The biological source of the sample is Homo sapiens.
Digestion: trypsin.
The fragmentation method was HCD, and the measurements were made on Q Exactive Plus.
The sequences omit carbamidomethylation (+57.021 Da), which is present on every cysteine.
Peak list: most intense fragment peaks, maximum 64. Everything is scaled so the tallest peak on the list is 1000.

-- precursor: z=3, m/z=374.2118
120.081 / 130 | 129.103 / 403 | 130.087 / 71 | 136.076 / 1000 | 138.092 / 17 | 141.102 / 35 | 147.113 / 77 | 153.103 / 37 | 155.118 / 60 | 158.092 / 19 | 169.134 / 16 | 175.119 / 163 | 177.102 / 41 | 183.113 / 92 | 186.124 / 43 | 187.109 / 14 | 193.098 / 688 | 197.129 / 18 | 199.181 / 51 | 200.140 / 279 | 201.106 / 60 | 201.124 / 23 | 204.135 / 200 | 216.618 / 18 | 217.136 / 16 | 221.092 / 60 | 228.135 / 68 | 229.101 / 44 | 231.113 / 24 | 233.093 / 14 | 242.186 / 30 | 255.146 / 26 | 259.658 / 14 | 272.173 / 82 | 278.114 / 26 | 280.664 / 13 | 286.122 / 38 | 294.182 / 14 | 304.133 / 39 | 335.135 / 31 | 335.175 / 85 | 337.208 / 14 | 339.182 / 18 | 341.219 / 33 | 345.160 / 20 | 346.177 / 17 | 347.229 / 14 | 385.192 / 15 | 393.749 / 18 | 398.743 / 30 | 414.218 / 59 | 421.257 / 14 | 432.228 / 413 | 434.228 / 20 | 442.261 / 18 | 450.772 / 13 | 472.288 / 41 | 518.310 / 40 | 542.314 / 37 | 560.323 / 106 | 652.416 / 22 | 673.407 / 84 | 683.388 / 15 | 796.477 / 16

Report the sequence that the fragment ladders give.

The precursor sits at m/z 374.2118 with charge 3+, so the neutral mass is 1119.614 Da.

Reading the y ions from the C-terminus, with water plus a proton (19.018) as the start:
y1 147.113: +128.095 = K
y2 204.135: +57.022 = G
y3 335.175: +131.040 = M
y4 432.228: +97.053 = P
y5 560.323: +128.095 = K
y6 673.407: +113.084 = L/I
Delta mass, final y ion to intact peptide (MH+): 447.21 = a gap, not read here

b series, N-terminal residue first, counted from a proton (1.007):
b2 221.092: +220.085 = a mass that would fit G + Y
b3 335.135: +114.043 = N

From b 335.135, y 673.407 and the neutral mass: 113.09 = L/I

These steps get as far as (220.085 Da)NLLKPMGK, leaving the gaps open. Read L as L or I.

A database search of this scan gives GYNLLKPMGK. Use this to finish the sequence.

220.085 = GY (calculated 220.085)
Its calculated mass is 1119.611 Da, and the precursor gives 1119.614.

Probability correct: 0.99
Annotation: [(136.076, "imm Y"), (193.098, "a2"), (432.228, "y4"), (129.103, "y1-H2O"), (200.140, "int. NL-CO"), (204.135, "y2"), (560.323, "y5"), (335.175, "y3"), (673.407, "y6"), (147.113, "y1"), (130.087, "y1-NH3"), (228.135, "int. NL"), (221.092, "b2"), (201.106, "int. PM-CO"), (414.218, "y4-H2O"), (229.101, "int. PM"), (186.124, "y2-H2O"), (286.122, "int. PMG"), (341.219, "int. NLL"), (335.135, "b3"), (242.186, "int. LK"), (278.114, "int. YN"), (216.618, "y4²⁺"), (393.749, "y7²⁺"), (442.261, "y8-NH3²⁺"), (187.109, "y2-NH3"), (337.208, "y6²⁺"), (280.664, "y5²⁺"), (450.772, "y8²⁺")]